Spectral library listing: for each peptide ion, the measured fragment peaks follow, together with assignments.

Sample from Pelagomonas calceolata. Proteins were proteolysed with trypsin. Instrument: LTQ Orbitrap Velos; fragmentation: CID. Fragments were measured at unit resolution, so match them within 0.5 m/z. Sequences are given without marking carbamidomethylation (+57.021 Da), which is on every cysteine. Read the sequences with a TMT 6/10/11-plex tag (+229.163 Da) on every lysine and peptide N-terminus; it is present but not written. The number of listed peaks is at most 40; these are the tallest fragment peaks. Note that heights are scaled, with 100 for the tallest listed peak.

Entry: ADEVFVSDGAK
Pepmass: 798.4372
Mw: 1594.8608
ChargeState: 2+
mz: [230.1,301.2,376.2,416.2,417.2,504.3,505.3,517.3,545.3,546.2,616.4,619.4,644.4,645.4,706.4,707.4,723.5,763.5,764.4,805.5,890.5,891.5,952.6,953.5,977.7,1051.7,1052.7,1092.6,1093.6,1094.7,1180.7,1181.7,1220.7,1420.8,1437.8,1438.7,1439.7,1440.7,1441.8,1442.8]
ab: [7,7,26,50,8,100,23,11,50,15,8,14,48,13,38,13,10,18,6,11,28,9,33,15,6,14,7,59,29,8,18,11,9,5,11,22,16,10,12,6]
ann: [null,"b1","y1","b2","b2 isotope","y3","y3 isotope","a3","b3","b3 isotope","a4","y4","b4","b4 isotope","y5","y5 isotope",null,"a5",null,"y6","b6","b6 isotope","y7","y7 isotope","b7","y8","y8 isotope","b8","b8 isotope",null,"y9","y9 isotope","b10",null,null,null,null,null,null,null]
Probability correct: 99%